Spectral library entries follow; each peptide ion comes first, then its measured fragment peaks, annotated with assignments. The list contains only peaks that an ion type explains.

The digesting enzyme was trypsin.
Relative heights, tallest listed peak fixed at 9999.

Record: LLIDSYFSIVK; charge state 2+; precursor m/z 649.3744
199.18 ... 9999 a2
1071.57 ... 7372 y9
958.49 ... 6347 y8
227.17 ... 4978 b2
120.08 ... 3701 immonium F
843.46 ... 2978 y7
136.08 ... 2917 immonium Y
1184.65 ... 1252 y10
246.18 ... 1131 y2
446.29 ... 1074 y4
756.42 ... 836 y6
593.36 ... 804 y5
How sure: firm, 99%

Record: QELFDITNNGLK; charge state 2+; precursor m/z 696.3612
874.46 ... 9999 y8
1021.53 ... 8969 y9
120.08 ... 8437 immonium F
646.35 ... 7812 y6
1134.62 ... 5751 y10
759.44 ... 5737 y7
258.11 ... 4931 b2
240.10 ... 3894 b2-H2O
230.11 ... 3642 a2
615.28 ... 2768 b5-H2O
354.17 ... 2632 b3-NH3
545.30 ... 2497 y5
371.19 ... 2384 b3
376.19 ... 1898 int. LFD
101.07 ... 1634 a1
1114.52 ... 1466 b10-H2O
857.44 ... 1416 y8-NH3
431.27 ... 1254 y4
629.33 ... 1194 y6-NH3
1004.50 ... 987 y9-NH3
728.37 ... 985 b6-H2O
How sure: firm, 99%

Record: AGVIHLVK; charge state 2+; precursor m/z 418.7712
609.41 ... 9999 y5
110.07 ... 9648 immonium H
147.11 ... 8665 y1
496.32 ... 7116 y4
383.25 ... 5439 y7++
765.50 ... 5359 y7
591.37 ... 3237 b6
364.24 ... 2905 int. IHL
228.13 ... 2850 b3
350.22 ... 2492 int. VIH
463.30 ... 2372 int. VIHL
708.48 ... 2334 y6
246.18 ... 2113 y2
478.27 ... 1956 b5
354.74 ... 1819 y6++
305.21 ... 1719 y5++
450.28 ... 1207 a5
How sure: firm, 99%

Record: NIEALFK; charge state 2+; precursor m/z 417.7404
200.14 ... 9999 a2
607.34 ... 6923 y5
294.18 ... 5366 y2
478.30 ... 3527 y4
147.11 ... 2966 y1
129.10 ... 2546 y1-H2O
120.08 ... 2444 immonium F
589.33 ... 2438 y5-H2O
314.17 ... 2124 int. IEA
407.27 ... 1433 y3
130.09 ... 1133 y1-NH3
228.13 ... 997 b2
720.43 ... 821 y6
211.11 ... 657 b2-NH3
276.17 ... 558 y2-H2O
102.05 ... 448 immonium E
233.16 ... 298 int. LF-CO
215.14 ... 275 int. IE-CO
185.13 ... 253 int. AL
243.14 ... 250 int. IE
261.16 ... 248 int. LF
How sure: firm, 99%